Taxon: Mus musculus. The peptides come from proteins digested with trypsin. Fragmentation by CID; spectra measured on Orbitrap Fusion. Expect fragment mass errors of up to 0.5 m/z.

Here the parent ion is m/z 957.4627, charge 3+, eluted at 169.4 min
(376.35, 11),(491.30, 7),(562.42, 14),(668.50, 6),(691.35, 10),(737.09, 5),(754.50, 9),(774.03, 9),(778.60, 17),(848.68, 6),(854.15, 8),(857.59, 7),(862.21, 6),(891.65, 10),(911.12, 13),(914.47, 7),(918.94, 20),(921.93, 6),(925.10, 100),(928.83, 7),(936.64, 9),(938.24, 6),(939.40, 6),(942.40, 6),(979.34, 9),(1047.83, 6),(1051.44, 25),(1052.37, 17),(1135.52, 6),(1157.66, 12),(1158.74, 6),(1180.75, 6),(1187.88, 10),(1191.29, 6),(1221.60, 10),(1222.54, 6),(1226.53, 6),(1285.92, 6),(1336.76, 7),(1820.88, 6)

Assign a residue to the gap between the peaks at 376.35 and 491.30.
Taking the difference yields 114.95, in agreement with aspartate (D), residue mass 115.03.

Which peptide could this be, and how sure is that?
[+229.1629]-APVSVAC[+57.0215]GGES[+79.9663]PLDGIC[+57.0215]LSEADK[+229.1629] (prob. 0.99)

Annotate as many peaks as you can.
m/z 376.35: y1
m/z 491.30: y2
m/z 562.42: y3
m/z 691.35: y4
m/z 754.50: b6
m/z 774.03: y12++
m/z 778.60: y5
m/z 848.68: y13-H2O++
m/z 854.15: b15++
m/z 857.59: y13++
m/z 891.65: y6
m/z 914.47: b7
m/z 921.93: y14++
m/z 925.10: parent-H3PO4+++
m/z 979.34: y16++
m/z 1051.44: y7
m/z 1052.37: y7 isotope
m/z 1157.66: b10
m/z 1158.74: b10 isotope
m/z 1187.88: y20++
m/z 1221.60: y9
m/z 1222.54: y9 isotope
m/z 1226.53: b11-H3PO4
m/z 1285.92: y22++
m/z 1336.76: y10